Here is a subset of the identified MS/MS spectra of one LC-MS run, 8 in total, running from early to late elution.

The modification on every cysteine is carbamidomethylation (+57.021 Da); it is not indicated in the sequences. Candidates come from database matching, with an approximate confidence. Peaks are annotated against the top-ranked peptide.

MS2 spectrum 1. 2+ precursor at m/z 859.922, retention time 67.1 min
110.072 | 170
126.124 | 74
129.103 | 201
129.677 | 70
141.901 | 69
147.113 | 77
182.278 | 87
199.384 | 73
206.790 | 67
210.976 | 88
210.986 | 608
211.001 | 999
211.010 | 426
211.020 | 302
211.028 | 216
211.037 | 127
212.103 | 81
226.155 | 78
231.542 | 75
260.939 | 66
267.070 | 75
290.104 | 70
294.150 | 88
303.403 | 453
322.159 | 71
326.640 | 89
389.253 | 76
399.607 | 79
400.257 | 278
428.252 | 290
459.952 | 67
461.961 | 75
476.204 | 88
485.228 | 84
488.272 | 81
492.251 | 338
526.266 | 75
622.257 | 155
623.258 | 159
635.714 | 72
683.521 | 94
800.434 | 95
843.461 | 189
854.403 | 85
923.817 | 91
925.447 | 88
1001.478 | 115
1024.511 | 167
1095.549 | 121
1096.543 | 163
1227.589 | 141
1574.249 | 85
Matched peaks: 110.072 imm. H | 129.103 y1-H2O | 147.113 y1 | 294.150 y2 | 428.252 y4-CH4SO | 492.251 y4 | 800.434 y8-CH4SO | 854.403 b8 | 925.447 b9 | 1024.511 b10 | 1095.549 b11 | 1096.543 b11 isotope
Leading candidate: TDVTHTQAAVAMPTM(+15.99)K with an M+1 precursor
Confidence in the match: probable, 90%
Also possible: none close
Observed mass: 1717.829 Da (M+1 peak)

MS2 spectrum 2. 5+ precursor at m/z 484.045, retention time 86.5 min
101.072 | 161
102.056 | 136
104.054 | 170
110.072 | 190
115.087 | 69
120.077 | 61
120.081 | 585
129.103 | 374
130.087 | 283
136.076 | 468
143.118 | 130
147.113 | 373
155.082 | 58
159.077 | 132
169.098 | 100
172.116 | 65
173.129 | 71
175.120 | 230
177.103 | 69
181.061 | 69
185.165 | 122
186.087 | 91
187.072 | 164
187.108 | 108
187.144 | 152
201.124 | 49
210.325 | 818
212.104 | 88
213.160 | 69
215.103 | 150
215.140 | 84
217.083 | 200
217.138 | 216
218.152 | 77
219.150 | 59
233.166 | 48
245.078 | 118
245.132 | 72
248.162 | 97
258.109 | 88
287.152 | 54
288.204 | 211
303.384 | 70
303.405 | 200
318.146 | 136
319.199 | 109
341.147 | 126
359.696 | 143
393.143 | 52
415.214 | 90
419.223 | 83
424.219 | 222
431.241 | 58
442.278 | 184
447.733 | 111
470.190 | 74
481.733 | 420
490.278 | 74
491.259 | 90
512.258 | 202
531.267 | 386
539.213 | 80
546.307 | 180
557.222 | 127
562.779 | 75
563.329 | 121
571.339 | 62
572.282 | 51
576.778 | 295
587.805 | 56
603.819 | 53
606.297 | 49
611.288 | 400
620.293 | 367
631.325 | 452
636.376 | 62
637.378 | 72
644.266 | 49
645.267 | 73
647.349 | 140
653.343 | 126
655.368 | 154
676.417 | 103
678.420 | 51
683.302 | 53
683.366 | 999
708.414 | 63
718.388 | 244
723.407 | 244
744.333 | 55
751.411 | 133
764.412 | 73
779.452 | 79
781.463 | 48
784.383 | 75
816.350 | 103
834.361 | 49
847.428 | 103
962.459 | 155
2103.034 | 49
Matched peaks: 102.056 imm. E | 110.072 imm. H | 120.081 imm. F | 129.103 y1-H2O | 130.087 y1-NH3 | 147.113 y1 | 155.082 PG internal | 159.077 GE-CO internal | 173.129 SL-CO internal | 185.165 LV-CO internal | 187.072 GE internal | 187.108 VD-CO internal | 201.124 SL internal | 212.104 PGG internal | 213.160 LV internal | 215.103 VD internal | 217.083 ES internal | 245.078 DE internal | 248.162 y2 | 258.109 EAG internal | 287.152 b2-NH3 | 319.199 y3 | 341.147 PGGE internal | 359.696 y7++ | 415.214 y8-H2O++ | 419.223 b7++ | 424.219 y8++ | 447.733 b8++ | 470.190 PGGEE internal | 481.733 y9++ | 512.258 b9++ | 531.267 y10++ | 546.307 b4 | 557.222 PGGEES internal | 576.778 b10++ | 587.805 y11++ | 611.288 b11-H2O++ | 620.293 b11++ | 631.325 y12++ | 647.349 y6 | 655.368 a5 | 683.366 b5 | 718.388 y7 | 847.428 y8 | 962.459 y9
Leading candidate: FRLEHPGGEESLVDEAGRDATK with an M+3 precursor
Confidence in the match: secure, 99%
Also possible: none close
Observed mass: 2415.189 Da (M+3 peak)

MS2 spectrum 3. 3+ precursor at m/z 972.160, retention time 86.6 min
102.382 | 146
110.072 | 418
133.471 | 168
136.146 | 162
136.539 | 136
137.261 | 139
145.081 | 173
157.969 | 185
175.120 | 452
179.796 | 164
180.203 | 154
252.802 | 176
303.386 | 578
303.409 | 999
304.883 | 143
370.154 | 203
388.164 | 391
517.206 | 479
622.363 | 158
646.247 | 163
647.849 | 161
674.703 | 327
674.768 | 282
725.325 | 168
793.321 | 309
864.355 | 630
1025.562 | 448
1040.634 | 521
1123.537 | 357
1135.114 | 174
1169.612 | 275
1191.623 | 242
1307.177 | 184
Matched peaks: 110.072 imm. H | 175.120 y1 | 370.154 b3-H2O | 388.164 b3 | 517.206 b4 | 646.247 b5 | 793.321 b6 | 864.355 b7 | 1025.562 y18++ | 1040.634 y9
Leading candidate: SYHEEFAPPKKPMTDDVTGEPLIRR with an M+1 precursor
Confidence in the match: probable, 90%
Also possible: none close
Organism: Drosophila melanogaster
Observed mass: 2913.458 Da (M+1 peak)

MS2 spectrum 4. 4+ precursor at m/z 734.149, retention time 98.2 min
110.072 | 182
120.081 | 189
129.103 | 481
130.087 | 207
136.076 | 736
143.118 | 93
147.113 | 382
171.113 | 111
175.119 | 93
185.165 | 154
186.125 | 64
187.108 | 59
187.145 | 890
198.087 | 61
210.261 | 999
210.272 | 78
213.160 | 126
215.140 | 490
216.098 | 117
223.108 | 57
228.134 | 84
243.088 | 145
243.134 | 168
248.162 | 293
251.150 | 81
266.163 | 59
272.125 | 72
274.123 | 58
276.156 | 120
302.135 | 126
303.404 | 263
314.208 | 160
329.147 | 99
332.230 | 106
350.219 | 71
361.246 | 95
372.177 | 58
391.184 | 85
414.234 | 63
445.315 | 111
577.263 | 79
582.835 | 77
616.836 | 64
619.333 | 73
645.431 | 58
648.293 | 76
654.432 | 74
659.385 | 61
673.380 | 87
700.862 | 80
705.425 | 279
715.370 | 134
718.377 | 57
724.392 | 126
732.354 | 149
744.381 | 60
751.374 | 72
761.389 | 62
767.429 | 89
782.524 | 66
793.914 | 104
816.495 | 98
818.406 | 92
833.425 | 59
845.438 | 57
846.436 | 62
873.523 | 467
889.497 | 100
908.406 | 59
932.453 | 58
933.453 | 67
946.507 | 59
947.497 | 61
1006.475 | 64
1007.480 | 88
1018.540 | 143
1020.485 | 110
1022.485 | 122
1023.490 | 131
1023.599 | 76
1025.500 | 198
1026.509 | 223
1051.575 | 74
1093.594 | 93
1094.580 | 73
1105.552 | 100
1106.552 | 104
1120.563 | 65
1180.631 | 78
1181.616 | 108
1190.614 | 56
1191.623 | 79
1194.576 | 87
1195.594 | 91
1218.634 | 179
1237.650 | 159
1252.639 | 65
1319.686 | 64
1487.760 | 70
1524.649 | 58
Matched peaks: 110.072 imm. H | 129.103 y1-H2O | 130.087 y1-NH3 | 136.076 imm. Y | 147.113 y1 | 187.145 a2 | 215.140 b2 | 314.208 b3 | 332.230 y3 | 350.219 VLH internal | 445.315 y4 | 616.836 b11++ | 619.333 y13++ | 645.431 y6 | 673.380 b12++ | 700.862 y14++ | 744.381 y15++ | 793.914 y16++ | 816.495 y8 | 873.523 y9 | 1093.594 y11 | 1120.563 y22++ | 1180.631 y12 | 1237.650 y13 | 1487.760 y15
Leading candidate: TIVLHKPAENEIVSYGSGYGGNSLLGKK with an M+2 precursor
Confidence in the match: secure, 99%
Also possible: none close
Organism: Drosophila melanogaster
Observed mass: 2932.567 Da (M+2 peak)

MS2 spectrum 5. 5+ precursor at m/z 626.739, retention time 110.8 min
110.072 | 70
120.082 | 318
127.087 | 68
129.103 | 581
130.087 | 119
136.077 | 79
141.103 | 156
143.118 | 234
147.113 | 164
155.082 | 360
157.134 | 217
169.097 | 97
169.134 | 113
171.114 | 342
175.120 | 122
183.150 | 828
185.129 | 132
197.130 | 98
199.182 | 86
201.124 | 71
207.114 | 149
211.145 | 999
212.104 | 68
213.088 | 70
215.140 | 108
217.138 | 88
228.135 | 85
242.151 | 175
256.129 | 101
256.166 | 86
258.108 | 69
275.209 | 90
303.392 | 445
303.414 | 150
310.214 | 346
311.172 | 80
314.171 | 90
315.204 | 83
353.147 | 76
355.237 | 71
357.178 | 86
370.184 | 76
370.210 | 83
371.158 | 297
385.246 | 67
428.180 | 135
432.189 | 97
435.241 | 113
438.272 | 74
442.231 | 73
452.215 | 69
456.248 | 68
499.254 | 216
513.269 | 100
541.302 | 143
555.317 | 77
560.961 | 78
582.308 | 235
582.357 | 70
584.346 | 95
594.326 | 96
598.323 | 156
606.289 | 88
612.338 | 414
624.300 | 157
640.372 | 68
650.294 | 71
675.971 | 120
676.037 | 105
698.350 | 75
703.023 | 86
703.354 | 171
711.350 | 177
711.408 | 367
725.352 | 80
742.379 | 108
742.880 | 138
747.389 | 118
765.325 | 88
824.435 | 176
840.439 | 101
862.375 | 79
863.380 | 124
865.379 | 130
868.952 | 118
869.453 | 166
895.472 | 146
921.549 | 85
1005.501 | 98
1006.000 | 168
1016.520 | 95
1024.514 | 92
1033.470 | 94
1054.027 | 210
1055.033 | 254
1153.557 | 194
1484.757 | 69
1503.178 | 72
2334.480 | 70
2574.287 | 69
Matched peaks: 120.082 imm. F | 129.103 y1-H2O | 130.087 y1-NH3 | 143.118 a2 | 147.113 y1 | 171.114 b2 | 228.135 AGV internal | 242.151 b3 | 256.129 PGT internal | 256.166 AAI internal | 258.108 EAG internal | 275.209 y2 | 310.214 VPI internal | 314.171 AIE internal | 355.237 b4 | 357.178 EAGV internal | 371.158 PGTD internal | 428.180 PGTDG internal | 435.241 y3 | 555.317 b6 | 582.308 y4 | 584.346 a7 | 594.326 b7-H2O | 612.338 b7 | 703.023 y19+++ | 703.354 y19+++ isotope | 711.350 y5 | 711.408 b8 | 742.379 y12++ | 742.880 y12++ isotope | 824.435 y6 | 840.439 y14++ | 868.952 y15++ | 869.453 y15++ isotope | 895.472 y7 | 921.549 b10 | 1005.501 y18++ | 1006.000 y18++ isotope | 1024.514 y8 | 1054.027 y19++ | 1153.557 y9
Leading candidate: VAAIEAGVPIVPGTDGPVTTKEEALEFCKK with an M+3 precursor
Confidence in the match: secure, 99%
Also possible: none close
Organism: Drosophila melanogaster
Observed mass: 3128.659 Da (M+3 peak)

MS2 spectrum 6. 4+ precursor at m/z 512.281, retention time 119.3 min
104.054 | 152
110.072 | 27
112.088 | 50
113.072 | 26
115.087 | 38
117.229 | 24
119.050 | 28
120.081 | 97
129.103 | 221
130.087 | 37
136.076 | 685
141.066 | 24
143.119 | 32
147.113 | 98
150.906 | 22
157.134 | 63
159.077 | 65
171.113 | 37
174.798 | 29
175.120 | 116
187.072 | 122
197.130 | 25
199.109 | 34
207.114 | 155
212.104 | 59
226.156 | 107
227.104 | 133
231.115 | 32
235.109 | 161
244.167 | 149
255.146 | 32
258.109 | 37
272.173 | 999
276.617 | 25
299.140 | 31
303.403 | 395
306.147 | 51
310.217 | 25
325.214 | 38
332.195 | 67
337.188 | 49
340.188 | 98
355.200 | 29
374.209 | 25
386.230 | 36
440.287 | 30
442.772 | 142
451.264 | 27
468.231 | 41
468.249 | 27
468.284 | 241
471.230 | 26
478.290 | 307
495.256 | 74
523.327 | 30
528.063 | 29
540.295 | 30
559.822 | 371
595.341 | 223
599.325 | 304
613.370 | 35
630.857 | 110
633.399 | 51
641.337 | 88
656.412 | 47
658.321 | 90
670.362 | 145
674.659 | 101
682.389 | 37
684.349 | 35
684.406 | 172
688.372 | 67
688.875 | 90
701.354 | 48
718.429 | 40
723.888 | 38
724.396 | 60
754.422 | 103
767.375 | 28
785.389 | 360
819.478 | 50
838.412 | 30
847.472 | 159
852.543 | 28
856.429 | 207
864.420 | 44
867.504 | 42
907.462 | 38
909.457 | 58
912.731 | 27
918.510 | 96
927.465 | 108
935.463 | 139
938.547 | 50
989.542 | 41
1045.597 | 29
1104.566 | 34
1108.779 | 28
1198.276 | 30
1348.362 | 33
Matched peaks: 104.054 imm. M | 112.088 imm. R-NH3 | 136.076 imm. Y | 159.077 AD-CO internal | 175.120 y1 | 187.072 AD internal | 199.109 PE-CO internal | 207.114 AY-CO internal | 226.156 b2 | 227.104 PE internal | 235.109 AY internal | 255.146 y2-NH3 | 258.109 ADA internal | 272.173 y2 | 306.147 AAY internal | 337.188 b3-H2O | 340.188 PEI internal | 355.200 b3 | 386.230 y6++ | 440.287 a4 | 442.772 y7++ | 468.284 b4 | 471.230 PEIM internal | 478.290 y8++ | 540.295 y4-NH3 | 559.822 y9++ | 595.341 y10++ | 599.325 b5 | 630.857 y11++ | 641.337 y5-NH3 | 670.362 b6 | 688.372 y12++ | 688.875 y12++ isotope | 723.888 y13++ | 724.396 y13++ isotope | 754.422 y6-NH3 | 767.375 b7-H2O | 785.389 b7 | 838.412 b8-H2O | 856.429 b8 | 867.504 y7-NH3 | 909.457 b9-H2O | 927.465 b9 | 938.547 y8-NH3
Leading candidate: KPEIMADAAYAILTREPR with an M+1 precursor
Confidence in the match: secure, 99%
Also possible: none close
Organism: Drosophila melanogaster
Observed mass: 2045.095 Da (M+1 peak)

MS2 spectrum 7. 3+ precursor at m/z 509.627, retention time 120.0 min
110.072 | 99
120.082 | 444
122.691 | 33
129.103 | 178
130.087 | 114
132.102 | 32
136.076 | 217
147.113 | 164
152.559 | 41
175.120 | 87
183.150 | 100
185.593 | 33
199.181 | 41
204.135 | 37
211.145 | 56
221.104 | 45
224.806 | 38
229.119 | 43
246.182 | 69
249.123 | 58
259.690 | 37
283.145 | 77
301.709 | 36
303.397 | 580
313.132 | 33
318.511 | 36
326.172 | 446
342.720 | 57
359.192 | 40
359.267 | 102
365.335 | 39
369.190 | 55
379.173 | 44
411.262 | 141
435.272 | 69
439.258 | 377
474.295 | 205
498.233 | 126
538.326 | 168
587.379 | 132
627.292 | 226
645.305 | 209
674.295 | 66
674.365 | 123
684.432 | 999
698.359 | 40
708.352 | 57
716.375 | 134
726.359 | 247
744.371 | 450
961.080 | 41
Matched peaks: 110.072 imm. H | 120.082 imm. F | 129.103 y1-H2O | 130.087 y1-NH3 | 147.113 y1 | 183.150 PL-CO internal | 211.145 PL internal | 229.119 LD internal | 246.182 y2 | 249.123 TF internal | 326.172 PLD internal | 342.720 y6++ | 359.267 y3 | 379.173 b4-H2O | 439.258 PLDL internal | 474.295 y4 | 498.233 b5 | 538.326 PLDLV internal | 587.379 y5 | 627.292 b6-H2O | 645.305 b6 | 684.432 y6 | 716.375 a7 | 726.359 b7-H2O | 744.371 b7
Leading candidate: GTTHTFVVPLDLVK
Confidence in the match: secure, 99%
Also possible: none close
Organism: Drosophila melanogaster
Observed mass: 1525.859 Da

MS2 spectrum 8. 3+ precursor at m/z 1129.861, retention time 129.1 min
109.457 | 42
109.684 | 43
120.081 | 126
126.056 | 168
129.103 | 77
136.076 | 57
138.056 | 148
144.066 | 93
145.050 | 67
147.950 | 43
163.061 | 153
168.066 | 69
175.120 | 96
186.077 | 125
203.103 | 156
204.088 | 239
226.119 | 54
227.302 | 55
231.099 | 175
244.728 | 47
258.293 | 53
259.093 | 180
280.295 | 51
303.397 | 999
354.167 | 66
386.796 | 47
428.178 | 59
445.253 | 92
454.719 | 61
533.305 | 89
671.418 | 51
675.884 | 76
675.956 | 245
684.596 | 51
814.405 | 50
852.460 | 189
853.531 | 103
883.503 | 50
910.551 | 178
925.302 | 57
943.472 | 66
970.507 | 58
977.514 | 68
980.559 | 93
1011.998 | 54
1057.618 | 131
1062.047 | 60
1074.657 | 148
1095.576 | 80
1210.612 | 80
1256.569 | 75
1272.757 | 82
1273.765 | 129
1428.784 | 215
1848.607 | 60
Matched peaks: 120.081 imm. F | 136.076 imm. Y | 175.120 y1 | 203.103 a2 | 231.099 b2 | 533.305 y5 | 852.460 y8 | 943.472 y18++ | 980.559 y9 | 1011.998 y19++ | 1095.576 y10 | 1210.612 y11
Leading candidate: TEESLDDDCWLHSGDLGFVDDKGYVSLTGR with an M+1 precursor
Confidence in the match: probable, 90%
Also possible: none close
Organism: Drosophila melanogaster
Observed mass: 3386.561 Da (M+1 peak)

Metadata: The biological source of the sample is Drosophila melanogaster. Digested with trypsin. Fragmentation = HCD.